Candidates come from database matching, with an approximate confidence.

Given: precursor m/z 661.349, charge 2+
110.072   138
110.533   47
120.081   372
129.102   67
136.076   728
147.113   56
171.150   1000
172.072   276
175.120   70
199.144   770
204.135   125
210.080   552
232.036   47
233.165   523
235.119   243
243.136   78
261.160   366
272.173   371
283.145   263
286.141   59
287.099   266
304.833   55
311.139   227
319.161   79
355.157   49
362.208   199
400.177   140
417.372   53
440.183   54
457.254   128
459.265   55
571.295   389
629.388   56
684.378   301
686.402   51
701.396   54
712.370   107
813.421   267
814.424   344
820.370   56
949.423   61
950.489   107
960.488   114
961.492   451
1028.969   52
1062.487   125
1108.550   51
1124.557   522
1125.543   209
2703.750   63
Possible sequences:
* VVYFELNGQPR	99%
PTMs: none
Elemental formula: C61H92N16O17
Theoretical neutral mass: 1320.6826 Da
Intensity explained: 52%
Bonds covered: 8 of 10
Protein match: Pyruvate carboxylase (pyc, Q9KWU4)
Location: 1043-1053
Observed mass: 1320.683 Da
Peak labels: y1 at 175.120 | y2 at 272.173 | y4 at 457.254 | y5 at 571.295 | y6 at 684.378 | y7 at 813.421 | y8 at 960.488 | b2 at 199.144 | b3 at 362.208 | a2 at 171.150 | internal NG at 172.072 | internal EL at 243.136 | internal YF-CO at 283.145 | internal YF at 311.139 | internal YFE at 440.183 | Imm-F at 120.081 | Imm-Y at 136.076

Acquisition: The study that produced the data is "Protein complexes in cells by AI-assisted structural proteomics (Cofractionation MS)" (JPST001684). The sample material stems from Bacillus subtilis subsp. subtilis str. 168. Sample details: strain: 168. Digestion enzyme: trypsin. Run on Q Exactive.